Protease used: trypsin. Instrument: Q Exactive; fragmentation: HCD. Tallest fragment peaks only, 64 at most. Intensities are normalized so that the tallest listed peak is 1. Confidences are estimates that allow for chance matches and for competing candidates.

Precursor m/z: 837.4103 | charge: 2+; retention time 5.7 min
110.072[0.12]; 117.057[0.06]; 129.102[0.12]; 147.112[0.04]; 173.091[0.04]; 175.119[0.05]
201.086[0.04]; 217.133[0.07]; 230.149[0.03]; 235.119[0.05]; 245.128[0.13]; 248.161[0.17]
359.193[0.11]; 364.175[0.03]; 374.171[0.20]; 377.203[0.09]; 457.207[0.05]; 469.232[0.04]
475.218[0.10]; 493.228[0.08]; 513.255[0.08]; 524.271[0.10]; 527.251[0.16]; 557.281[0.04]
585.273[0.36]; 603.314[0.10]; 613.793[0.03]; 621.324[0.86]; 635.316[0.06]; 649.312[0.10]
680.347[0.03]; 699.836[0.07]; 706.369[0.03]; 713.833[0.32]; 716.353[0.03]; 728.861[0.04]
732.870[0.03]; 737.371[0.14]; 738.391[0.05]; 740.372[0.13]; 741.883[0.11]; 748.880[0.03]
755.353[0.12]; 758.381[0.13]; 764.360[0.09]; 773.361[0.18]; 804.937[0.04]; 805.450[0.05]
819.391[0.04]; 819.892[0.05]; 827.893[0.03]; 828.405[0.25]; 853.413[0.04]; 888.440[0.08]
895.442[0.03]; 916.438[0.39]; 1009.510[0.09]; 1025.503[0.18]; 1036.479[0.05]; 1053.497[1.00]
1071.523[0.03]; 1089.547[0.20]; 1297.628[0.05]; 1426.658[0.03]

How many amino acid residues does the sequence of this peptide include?
A total of 15 residues.

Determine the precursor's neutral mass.
The value is 1672.806 Da, the product of (m/z − 1.00728) and 2.

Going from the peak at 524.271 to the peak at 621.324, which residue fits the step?
Spacing 97.053 -> proline (P), residue mass 97.053.

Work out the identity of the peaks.
immonium H	110.072
y1-H2O	129.102
y1	147.112
a2	173.091
b2	201.086
int(PF-CO)	217.133
y2-H2O	230.149
int(PH)	235.119
int(PF)	245.128
y2	248.161
y3-H2O	359.193
int(PFE)	374.171
y3	377.203
int(PPHH)	469.232
int(PFET)	475.218
y4	524.271
b10^2	527.251
a6	557.281
b6	585.273
y5-H2O	603.314
y5	621.324
b12^2	649.312
y12^2	680.347
b13^2	713.833
y13-NH3^2	728.861
y13^2	737.371
y6-H2O	740.372
b14-H2O^2	755.353
y6	758.381
b14^2	764.360
p-H2O^2	828.405
a9	888.440
y7	895.442
b9	916.438
a10	1025.503
b10-NH3	1036.479
b10	1053.497
y9	1089.547
b12	1297.628
b13	1426.658

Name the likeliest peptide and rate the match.
1. AENGGRPPHHPFETK - 0.99

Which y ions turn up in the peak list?
y1, y2, y3, y4, y5, y6, y7, y9, y12 and y13.

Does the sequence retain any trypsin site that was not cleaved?
The peptide contains none.

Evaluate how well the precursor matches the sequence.
m/z (calc) = 837.4108; error = -0.6 ppm.

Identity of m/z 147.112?
The ion y1 gives the peak at m/z 147.112; it corresponds to the last residue (K), charge 1+.